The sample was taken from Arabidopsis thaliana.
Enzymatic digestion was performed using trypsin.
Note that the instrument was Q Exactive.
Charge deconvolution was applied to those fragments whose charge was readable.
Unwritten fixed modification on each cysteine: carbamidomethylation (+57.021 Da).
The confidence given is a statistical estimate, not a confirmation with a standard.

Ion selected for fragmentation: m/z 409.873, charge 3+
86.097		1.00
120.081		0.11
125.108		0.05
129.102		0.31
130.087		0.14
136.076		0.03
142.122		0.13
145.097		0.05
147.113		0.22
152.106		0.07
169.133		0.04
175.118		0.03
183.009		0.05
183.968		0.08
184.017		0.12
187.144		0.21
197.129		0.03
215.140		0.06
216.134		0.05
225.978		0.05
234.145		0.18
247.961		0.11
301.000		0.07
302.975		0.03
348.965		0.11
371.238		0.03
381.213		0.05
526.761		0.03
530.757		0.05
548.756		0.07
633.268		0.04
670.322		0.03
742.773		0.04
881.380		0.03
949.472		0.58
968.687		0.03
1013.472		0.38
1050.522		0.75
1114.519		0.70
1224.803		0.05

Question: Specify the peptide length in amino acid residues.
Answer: A total of 10 residues.

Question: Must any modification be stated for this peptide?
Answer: Yes: oxidation on M4.

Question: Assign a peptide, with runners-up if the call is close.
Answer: LTAM(+15.99)REEFSK
P(correct): 0.99

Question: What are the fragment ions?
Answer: {"147.113": "y1", "234.145": "y2", "381.213": "y3", "1013.472": "y8", "1114.519": "y9", "215.140": "b2", "129.102": "y1-H2O", "130.087": "y1-NH3", "216.134": "y2-H2O", "949.472": "y8-CH4SO", "1050.522": "y9-CH4SO", "548.756": "y9-H2O++", "197.129": "b2-H2O", "187.144": "a2", "86.097": "imm L/I", "120.081": "imm F"}